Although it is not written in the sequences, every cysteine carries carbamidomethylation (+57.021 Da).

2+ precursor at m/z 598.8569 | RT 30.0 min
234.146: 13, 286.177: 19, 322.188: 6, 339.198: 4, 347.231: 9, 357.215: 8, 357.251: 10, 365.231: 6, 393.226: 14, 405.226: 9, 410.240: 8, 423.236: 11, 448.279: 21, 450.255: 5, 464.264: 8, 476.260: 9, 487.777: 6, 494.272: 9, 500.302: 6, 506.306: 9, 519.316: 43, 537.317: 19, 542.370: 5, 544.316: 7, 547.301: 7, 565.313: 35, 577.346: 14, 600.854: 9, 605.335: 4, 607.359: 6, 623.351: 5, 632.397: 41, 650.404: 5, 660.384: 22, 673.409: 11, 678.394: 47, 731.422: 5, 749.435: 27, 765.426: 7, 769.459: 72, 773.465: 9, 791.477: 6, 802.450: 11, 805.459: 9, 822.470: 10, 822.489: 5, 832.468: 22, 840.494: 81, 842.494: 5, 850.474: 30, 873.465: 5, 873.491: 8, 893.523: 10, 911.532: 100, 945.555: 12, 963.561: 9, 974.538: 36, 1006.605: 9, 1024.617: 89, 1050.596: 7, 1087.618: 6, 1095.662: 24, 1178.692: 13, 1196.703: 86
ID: TALAAHIATLSK
Confidence in the match: 99%
Calculated monoisotopic mass: 1195.6925 Da; Precursor mass error: +5.7 ppm; Share of listed intensity explained: 78%; Bonds covered: 11 of 11; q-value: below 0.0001
Annotated peaks: 234.146 [y2], 286.177 [b3], 322.188 [internal AHI], 339.198 [b4-H2O], 347.231 [y3], 357.215 [b4], 393.226 [internal LAAH], 410.240 [b5-H2O], 423.236 [internal HIAT], 448.279 [y4], 519.316 [y5], 537.317 [a6], 547.301 [b6-H2O], 565.313 [b6], 632.397 [y6], 650.404 [a7], 660.384 [b7-H2O], 678.394 [b7], 731.422 [b8-H2O], 749.435 [b8], 769.459 [y7], 822.489 [y8-H2O], 832.468 [b9-H2O], 840.494 [y8], 850.474 [b9], 893.523 [y9-H2O], 911.532 [y9], 945.555 [b10-H2O], 963.561 [b10], 1006.605 [y10-H2O], 1024.617 [y10], 1050.596 [b11], 1095.662 [y11], 1196.703 [precursor]

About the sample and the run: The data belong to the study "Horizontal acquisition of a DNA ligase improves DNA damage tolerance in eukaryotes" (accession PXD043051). The sample derives from Adineta vaga. The sample: material: whole animal soluble protein extract. The proteins were cleaved with trypsin. The instrument in this experiment was timsTOF Pro.